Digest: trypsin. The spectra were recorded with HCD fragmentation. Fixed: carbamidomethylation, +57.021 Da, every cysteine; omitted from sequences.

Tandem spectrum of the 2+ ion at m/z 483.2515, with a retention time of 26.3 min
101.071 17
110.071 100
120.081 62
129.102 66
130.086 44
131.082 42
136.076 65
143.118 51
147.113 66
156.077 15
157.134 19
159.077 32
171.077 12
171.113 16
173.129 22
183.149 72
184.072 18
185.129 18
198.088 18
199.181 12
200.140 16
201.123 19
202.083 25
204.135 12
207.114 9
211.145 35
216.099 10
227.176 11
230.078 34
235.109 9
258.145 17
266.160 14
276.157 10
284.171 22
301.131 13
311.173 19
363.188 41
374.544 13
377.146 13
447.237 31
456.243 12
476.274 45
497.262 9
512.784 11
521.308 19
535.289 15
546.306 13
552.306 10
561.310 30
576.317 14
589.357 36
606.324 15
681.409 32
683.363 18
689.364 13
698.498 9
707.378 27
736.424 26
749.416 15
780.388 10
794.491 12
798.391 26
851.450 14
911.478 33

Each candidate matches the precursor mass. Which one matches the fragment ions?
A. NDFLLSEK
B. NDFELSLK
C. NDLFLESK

The peptide is NDFLLSEK (A). Number of matched b and y ions: 9 for A, 6 for B and 6 for C.

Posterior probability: 99%
Fragment ions:
* 147.11 = y(1)
* 129.10 = y(1)-H2O
* 120.08 = immonium F
* 476.27 = y(4)
* 130.09 = y(1)-NH3
* 363.19 = y(3)
* 589.36 = y(5)
* 230.08 = b(2)
* 736.42 = y(6)
* 202.08 = a(2)
* 258.15 = y(2)-H2O
* 851.45 = y(7)
* 377.15 = b(3)
* 276.16 = y(2)
Likely interfering peptide: QSLPIIDHVYHK/3 at m/z 483.93, with b(2) 216.10, y(2) 284.17, y(3) 447.24, y(4) 546.31, y(5) 683.36, y(6) 798.39, y(7) 911.48